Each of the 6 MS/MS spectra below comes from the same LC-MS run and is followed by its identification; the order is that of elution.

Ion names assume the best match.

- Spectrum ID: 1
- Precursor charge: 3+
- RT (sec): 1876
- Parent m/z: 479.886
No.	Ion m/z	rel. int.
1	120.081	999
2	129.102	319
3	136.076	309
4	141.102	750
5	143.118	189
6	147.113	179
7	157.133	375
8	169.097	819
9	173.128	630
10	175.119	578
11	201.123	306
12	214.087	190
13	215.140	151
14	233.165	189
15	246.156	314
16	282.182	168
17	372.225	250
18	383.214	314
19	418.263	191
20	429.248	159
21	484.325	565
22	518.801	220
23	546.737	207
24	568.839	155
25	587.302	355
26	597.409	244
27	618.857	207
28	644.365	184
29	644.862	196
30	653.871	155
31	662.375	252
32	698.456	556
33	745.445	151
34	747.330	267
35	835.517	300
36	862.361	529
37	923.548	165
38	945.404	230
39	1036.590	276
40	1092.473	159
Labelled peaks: 120.081 = imm(F) | 141.102 = a(2) | 169.097 = b(2) | 175.119 = y(1) | 246.156 = y(2) | 282.182 = b(3) | 383.214 = y(3) | 429.248 = b(4) | 587.302 = y(5) | 747.330 = y(6) | 862.361 = y(7) | 945.404 = y(8)-64 | 1092.473 = y(9)-64
Putative peptide: PAIFM[+15.9949]DC[+57.0215]GFHAR (almost certain, 99%)
Chemical formula: C63H92N18O17S2
Share of listed intensity explained: 44%
Cleavages seen: 9 of 11
Neutral mass: 1436.636 Da

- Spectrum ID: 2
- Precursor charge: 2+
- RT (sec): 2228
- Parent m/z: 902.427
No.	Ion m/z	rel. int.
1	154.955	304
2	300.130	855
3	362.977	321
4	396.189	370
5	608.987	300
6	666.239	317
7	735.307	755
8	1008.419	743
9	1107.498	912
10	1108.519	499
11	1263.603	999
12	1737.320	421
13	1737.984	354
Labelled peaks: 300.130 = b(3) | 396.189 = b(4)-17 | 735.307 = y(7) | 1008.419 = y(9) | 1107.498 = y(10) | 1263.603 = y(12)
Putative peptide: NGQLQGVVSWGDGC[+57.0215]AQK (highly likely, 90%)
Chemical formula: C75H118N24O26S
Share of listed intensity explained: 65%
Cleavages seen: 5 of 16
Neutral mass: 1802.839 Da

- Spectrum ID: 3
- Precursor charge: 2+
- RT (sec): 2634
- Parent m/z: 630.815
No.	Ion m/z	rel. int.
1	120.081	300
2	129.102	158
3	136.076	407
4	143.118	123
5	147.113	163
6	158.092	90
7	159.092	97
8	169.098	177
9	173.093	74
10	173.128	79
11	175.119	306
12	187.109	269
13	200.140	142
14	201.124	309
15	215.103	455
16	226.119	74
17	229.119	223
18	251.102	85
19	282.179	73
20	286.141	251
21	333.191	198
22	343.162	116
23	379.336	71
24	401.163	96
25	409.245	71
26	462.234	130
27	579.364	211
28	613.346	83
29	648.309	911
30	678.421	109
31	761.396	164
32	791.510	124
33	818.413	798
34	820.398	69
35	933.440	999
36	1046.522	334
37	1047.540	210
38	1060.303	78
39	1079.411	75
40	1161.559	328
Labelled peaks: 158.092 = y(1)-17 | 159.092 = imm(W) | 175.119 = y(1) | 187.109 = a(2) | 201.124 = int. DI-28 | 215.103 = b(2) | 229.119 = int. DI | 286.141 = int. IDG | 333.191 = y(3) | 462.234 = y(4) | 648.309 = y(5) | 761.396 = y(6) | 818.413 = y(7) | 933.440 = y(8) | 1046.522 = y(9) | 1161.559 = y(10)
Putative peptide: VDIDGIWEGTR (almost certain, 99%)
Chemical formula: C55H85N15O19
Share of listed intensity explained: 65%
Cleavages seen: 9 of 10
Neutral mass: 1259.615 Da

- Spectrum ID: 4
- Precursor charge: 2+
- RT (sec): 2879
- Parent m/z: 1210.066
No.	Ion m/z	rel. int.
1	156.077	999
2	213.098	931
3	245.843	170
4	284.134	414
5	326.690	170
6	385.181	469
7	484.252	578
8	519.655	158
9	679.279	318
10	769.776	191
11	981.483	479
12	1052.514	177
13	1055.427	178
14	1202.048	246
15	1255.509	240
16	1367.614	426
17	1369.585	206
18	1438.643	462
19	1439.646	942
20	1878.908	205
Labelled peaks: 156.077 = y(1) | 213.098 = y(2) | 284.134 = y(3) | 385.181 = y(4) | 484.252 = y(5) | 679.279 = b(6) | 981.483 = y(9) | 1052.514 = y(10) | 1367.614 = b(13) | 1438.643 = b(14)
Putative peptide: SGSFYHTC[+57.0215]GGSLIAPDWVVTAGH (highly likely, 90%)
Chemical formula: C108H155N29O33S
Share of listed intensity explained: 66%
Cleavages seen: 8 of 22
Neutral mass: 2418.117 Da

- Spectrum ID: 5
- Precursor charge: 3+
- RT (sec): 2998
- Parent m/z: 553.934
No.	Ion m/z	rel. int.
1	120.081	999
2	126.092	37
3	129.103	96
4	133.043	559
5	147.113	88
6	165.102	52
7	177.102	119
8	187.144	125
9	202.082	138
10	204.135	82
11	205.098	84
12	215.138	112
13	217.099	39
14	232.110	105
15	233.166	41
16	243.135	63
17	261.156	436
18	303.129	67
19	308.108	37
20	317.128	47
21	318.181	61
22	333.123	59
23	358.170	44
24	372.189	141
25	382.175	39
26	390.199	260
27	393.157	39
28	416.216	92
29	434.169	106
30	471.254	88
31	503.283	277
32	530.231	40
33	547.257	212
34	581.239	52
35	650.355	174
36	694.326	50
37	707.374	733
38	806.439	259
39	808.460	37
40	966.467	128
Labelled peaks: 120.081 = imm(F) | 129.103 = y(1)-18 | 133.043 = imm(C(cam)) | 147.113 = y(1) | 177.102 = int. GF-28 | 187.144 = a(2) | 202.082 = int. SN | 204.135 = y(2) | 205.098 = int. GF | 215.138 = b(2) | 243.135 = int. LE | 261.156 = y(3) | 303.129 = int. TSN | 308.108 = int. FC[+57.0215] | 317.128 = int. C[+57.0215]VG | 318.181 = int. GFL | 333.123 = int. SNM | 372.189 = y(4)-18 | 390.199 = y(4) | 393.157 = int. NMF | 416.216 = b(4) | 434.169 = int. TSNM | 503.283 = y(5) | 530.231 = b(5)-17 | 547.257 = b(5) | 650.355 = y(6) | 694.326 = b(6) | 707.374 = y(7) | 806.439 = y(8) | 966.467 = y(9)
Putative peptide: ITSNMFC[+57.0215]VGFLEGGK (highly likely, 90%)
Chemical formula: C73H114N18O22S2
Share of listed intensity explained: 91%
Cleavages seen: 12 of 14
Neutral mass: 1658.780 Da

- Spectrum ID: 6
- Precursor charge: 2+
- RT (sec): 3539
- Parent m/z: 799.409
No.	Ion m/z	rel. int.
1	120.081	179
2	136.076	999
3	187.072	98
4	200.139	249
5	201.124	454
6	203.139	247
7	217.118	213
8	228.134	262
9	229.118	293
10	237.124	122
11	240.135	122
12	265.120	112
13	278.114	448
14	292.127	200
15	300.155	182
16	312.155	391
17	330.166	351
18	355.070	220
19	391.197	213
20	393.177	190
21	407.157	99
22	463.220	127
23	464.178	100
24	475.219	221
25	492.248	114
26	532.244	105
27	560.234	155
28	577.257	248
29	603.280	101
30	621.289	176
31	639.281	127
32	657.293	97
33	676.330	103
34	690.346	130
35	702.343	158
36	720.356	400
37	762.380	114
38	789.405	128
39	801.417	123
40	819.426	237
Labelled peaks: 136.076 = imm(Y) | 187.072 = int. GE | 200.139 = int. QV-28 | 201.124 = a(2) | 203.139 = y(2) | 228.134 = int. QV | 229.118 = b(2) | 237.124 = int. TY-28 | 265.120 = int. TY | 278.114 = int. YN | 292.127 = int. YQ | 300.155 = y(3)-17 | 312.155 = b(3)-18 | 330.166 = b(3) | 391.197 = int. YQV | 393.177 = int. TYQ | 407.157 = int. EYN | 463.220 = y(4)-17 | 464.178 = int. GEYN | 475.219 = b(4)-18 | 492.248 = int. TYQV | 603.280 = b(5)-18 | 621.289 = b(5) | 702.343 = b(6)-18 | 720.356 = b(6) | 801.417 = b(7)-18 | 819.426 = b(7)
Putative peptide: DLTYQVVLGEYNLA (highly likely, 90%)
Chemical formula: C73H112N16O24
Share of listed intensity explained: 77%
Cleavages seen: 6 of 13
Neutral mass: 1596.803 Da

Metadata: Biological source: Homo sapiens. Products resuspended in water, centrifuged into soluble and insoluble fractions; SDS boiling, bead-beating, FASP trypsin/LysC digestion, C18 cleanup; label-free DDA on Vanquish Neo nanoLC with EASY-Spray C18 column and Orbitrap Exploris 480. Proteolysis was carried out with trypsin. Fragmentation: HCD; instrument: Orbitrap Exploris 480.